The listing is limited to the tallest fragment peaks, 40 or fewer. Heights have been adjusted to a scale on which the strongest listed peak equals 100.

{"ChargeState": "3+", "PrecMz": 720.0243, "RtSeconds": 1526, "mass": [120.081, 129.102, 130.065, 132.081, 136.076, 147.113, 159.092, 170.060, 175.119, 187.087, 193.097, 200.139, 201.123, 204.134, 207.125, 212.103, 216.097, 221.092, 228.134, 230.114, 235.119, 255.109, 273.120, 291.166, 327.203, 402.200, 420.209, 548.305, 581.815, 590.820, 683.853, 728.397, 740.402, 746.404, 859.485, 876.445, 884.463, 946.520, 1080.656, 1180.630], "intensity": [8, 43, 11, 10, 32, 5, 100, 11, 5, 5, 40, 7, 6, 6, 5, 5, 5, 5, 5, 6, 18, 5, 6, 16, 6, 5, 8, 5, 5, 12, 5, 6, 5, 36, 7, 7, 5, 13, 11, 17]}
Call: GYWGTNLGEPHSLPTKESGK
Match confidence: 0.99
Molecular formula: C96H144N26O31 | Calculated mass: 2157.0491 Da | Matched intensity: 84% | Backbone bonds with an ion: 12 of 19 | Protein match: Small ribosomal subunit protein uS5 (AA0117_g2413, A0A177E3F8) | Observed mass: 2157.051 Da | Residues the ladder does not order: G1-Y2, G4-L7, G8-E9, P10-H11, P14-T15
Explained peaks:
  129.102 y1-H2O
  136.076 imm. Y
  147.113 y1
  159.092 imm. W
  193.097 a2
  200.139 internal-NL-CO
  201.123 internal-SL
  204.134 y2
  207.125 internal-PH-CO
  216.097 internal-TN
  221.092 b2
  228.134 internal-NL
  235.119 internal-PH
  255.109 internal-GTN-H2O
  273.120 internal-GTN
  291.166 y3
  327.203 internal-PTK
  402.200 y4-H2O
  420.209 y4
  548.305 y5
  581.815 y11-H2O²⁺
  590.820 y11²⁺
  683.853 y13²⁺
  728.397 y7-H2O
  746.404 y7
  859.485 y8
  876.445 y17²⁺
  946.520 y9
  1180.630 y11

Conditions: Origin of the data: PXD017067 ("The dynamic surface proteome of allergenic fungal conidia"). Sample details: organism: Alternaria alternata; material: resting conidia. Cleavage enzyme: trypsin. Note that the instrument was Q Exactive.